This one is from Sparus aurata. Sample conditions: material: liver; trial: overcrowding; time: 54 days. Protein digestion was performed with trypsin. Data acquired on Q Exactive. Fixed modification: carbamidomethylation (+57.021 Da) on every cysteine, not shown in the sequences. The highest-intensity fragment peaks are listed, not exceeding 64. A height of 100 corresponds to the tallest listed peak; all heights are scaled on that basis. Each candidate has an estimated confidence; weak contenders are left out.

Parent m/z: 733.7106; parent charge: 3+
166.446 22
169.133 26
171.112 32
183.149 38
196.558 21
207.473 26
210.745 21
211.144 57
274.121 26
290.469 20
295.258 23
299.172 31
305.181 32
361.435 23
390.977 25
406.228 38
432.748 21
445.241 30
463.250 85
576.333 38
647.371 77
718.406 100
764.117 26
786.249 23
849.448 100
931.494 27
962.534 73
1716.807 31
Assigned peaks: y3 +ASK 305.181; y4 +T 406.228; y5 +G 463.250; y6 +I 576.333; y7 +A 647.371; y8 +A 718.406; y9 +M 849.448; y10 +I 962.534; b2 +VA 171.112; b3 +Q 299.172; y5-H2O 445.241; internal PL-CO 183.149; internal PL 211.144; internal MAA 274.121
Proposed sequence: VAQMASYFEPLIMAAIGTASK [99%]
Modified residues: none | Calculated mass: 2198.1115 Da | Precursor mass error: -0.7 ppm | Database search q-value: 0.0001 | Protein match: Talin 1 (TLN1, A0A671YKR0) | Position in protein: 1734-1754 | Measured neutral mass: 2198.110 Da | Stretches of unproven order: V1-A2, M4-L11, A19-K21